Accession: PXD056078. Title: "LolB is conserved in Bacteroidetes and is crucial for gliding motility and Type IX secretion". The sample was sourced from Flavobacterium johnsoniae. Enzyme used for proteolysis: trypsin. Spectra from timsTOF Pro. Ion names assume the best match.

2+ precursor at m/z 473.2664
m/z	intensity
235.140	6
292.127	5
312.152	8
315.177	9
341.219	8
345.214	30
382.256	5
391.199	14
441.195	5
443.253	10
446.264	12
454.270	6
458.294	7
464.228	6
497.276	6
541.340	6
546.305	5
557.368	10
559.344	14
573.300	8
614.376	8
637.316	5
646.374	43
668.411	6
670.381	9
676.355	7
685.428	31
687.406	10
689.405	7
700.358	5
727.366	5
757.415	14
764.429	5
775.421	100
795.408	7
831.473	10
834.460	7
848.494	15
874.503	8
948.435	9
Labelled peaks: 446.264 = y4, 559.344 = y5 +L, 646.374 = y6 +S, 775.421 = y7 +E, 874.503 = y8 +V, 541.340 = y5-H2O, 315.177 = y6-NH3 2+, 757.415 = y7-H2O, 443.253 = int ESLI
ID: AVESLIEGK
How sure: 99%
Runners-up: none
Modified residues: none; Mass error: +0.4 ppm; Explained intensity: 44%; Backbone bonds with an ion: 5 of 8; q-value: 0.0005; From protein: ATP-dependent 6-phosphofructokinase (pfkA, A0A1M5IE94); Protein positions: 280-288; Residues the ladder does not order: I6-K9